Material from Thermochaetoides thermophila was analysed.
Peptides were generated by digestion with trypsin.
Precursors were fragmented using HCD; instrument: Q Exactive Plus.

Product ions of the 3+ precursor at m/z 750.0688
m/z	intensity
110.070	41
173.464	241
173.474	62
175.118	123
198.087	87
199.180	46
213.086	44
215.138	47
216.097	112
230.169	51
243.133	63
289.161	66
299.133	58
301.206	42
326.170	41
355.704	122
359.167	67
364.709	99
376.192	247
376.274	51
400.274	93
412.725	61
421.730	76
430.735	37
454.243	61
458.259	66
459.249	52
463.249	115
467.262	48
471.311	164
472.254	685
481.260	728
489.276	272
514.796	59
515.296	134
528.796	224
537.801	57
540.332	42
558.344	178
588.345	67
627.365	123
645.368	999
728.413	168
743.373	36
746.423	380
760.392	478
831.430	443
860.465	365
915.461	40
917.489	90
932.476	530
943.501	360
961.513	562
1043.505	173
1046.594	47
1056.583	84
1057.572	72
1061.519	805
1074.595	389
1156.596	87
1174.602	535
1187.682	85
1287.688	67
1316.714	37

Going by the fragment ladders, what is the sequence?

A precursor at m/z 750.0688 with charge 3+ means a neutral mass of 2247.185 Da.

In the y series, reading runs from the C-terminus and begins at water plus a proton (19.018):
y1 175.118: +156.100 = R
y2 289.161: +114.043 = N
y3 376.192: +87.031 = S
y4 489.276: +113.084 = L/I
y5 588.345: +99.069 = V
y7 760.392: +172.047 = perhaps D + G (order unknown)
y8 831.430: +71.038 = A
y9 932.476: +101.046 = T
y10 1061.519: +129.043 = E
y11 1174.602: +113.083 = L/I
y12 1287.688: +113.086 = L/I
MH+ exceeds the last y ion by 960.50, corresponding to a gap, not read here

In the b series, reading runs from the N-terminus and begins at a proton (1.007):
b1 301.206: +300.199 = A with the terminal +229.16
b2 400.274: +99.068 = V
b3 471.311: +71.037 = A
b4 558.344: +87.033 = S
b6 746.423: +188.079 = perhaps G + M, or S + T (order unknown)
b7 860.465: +114.042 = N
b8 961.513: +101.048 = T
b9 1074.595: +113.082 = L/I
b10 1187.682: +113.087 = L/I
b11 1316.714: +129.032 = E

These singly charged ions give only part of the sequence: [+229.1629]-AVAS[188.079 Da]NTLLETA[172.047 Da]VLSNR. L is written for L/I.

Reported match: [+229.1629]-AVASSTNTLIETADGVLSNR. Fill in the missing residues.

Gap 188.079 -> ST (188.080)
Gap 172.047 -> DG (172.048)
The whole peptide comes to 2247.191 Da, against 2247.185 measured.

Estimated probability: 98%
Peak identities:
m/z 1061.519: y10
m/z 472.254: y4-NH3
m/z 961.513: b8
m/z 1174.602: y11
m/z 932.476: y9
m/z 760.392: y7
m/z 831.430: y8
m/z 1074.595: b9
m/z 746.423: b6
m/z 860.465: b7
m/z 943.501: b8-H2O
m/z 489.276: y4
m/z 376.192: y3
m/z 558.344: b4
m/z 1043.505: y10-H2O
m/z 728.413: b6-H2O
m/z 471.311: b3
m/z 175.118: y1
m/z 627.365: b5-H2O
m/z 216.097: int TN
m/z 400.274: b2
m/z 198.087: int TN-H2O
m/z 1156.596: y11-H2O
m/z 1187.682: b10
m/z 1056.583: b9-H2O
m/z 1057.572: b9-NH3
m/z 1287.688: y12
m/z 359.167: y3-NH3
m/z 588.345: y5
m/z 289.161: y2
m/z 243.133: int IE
m/z 230.169: tag ion
m/z 215.138: int TL
m/z 1046.594: a9
m/z 301.206: b1
m/z 540.332: b4-H2O
m/z 1316.714: b11
m/z 743.373: y7-NH3